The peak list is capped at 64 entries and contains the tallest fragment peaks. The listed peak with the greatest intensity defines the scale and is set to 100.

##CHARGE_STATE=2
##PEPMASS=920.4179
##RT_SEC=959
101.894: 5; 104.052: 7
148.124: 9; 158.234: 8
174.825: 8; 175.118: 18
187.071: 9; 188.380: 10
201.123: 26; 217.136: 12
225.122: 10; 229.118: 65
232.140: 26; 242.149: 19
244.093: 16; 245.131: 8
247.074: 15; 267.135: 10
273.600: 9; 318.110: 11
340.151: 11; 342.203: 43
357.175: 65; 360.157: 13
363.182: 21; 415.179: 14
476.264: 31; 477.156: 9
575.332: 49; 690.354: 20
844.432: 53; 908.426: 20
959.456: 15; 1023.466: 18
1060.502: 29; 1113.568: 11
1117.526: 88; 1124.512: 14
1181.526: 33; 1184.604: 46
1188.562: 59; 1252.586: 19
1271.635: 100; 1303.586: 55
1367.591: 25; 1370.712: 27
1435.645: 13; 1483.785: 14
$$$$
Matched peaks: y1 (175.118), y2 (232.140), y3 (363.182), y4 (476.264), y5 (575.332), y6 (690.354), y8 (908.426), y9 (1023.466), y10 (1124.512), y11 (1181.526), y12 (1252.586), y13 (1367.591), b2 (229.118), b3 (342.203), y8-CH4SO (844.432), y9-CH4SO (959.456), y10-CH4SO (1060.502), y11-CH4SO (1117.526), y12-CH4SO (1188.562), y13-CH4SO (1303.586), a2 (201.123), internal DAG (244.093), internal MDA (318.110), internal DLM (360.157), M immonium (104.052)
First choice: LDLMDAGTDAM(+15.99)DVLMGR (prob. 99%)
Mods: oxidation on M11
Chemical formula: C74H126N20O28S3
Theoretical neutral mass: 1838.8213 Da
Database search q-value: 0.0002
Neutral mass: 1838.821 Da
Residues whose order the peaks leave open: L1-D2, A10-M11

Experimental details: Peptides were produced with trypsin as the protease. The experiment used Orbitrap Fusion Lumos as its mass spectrometer.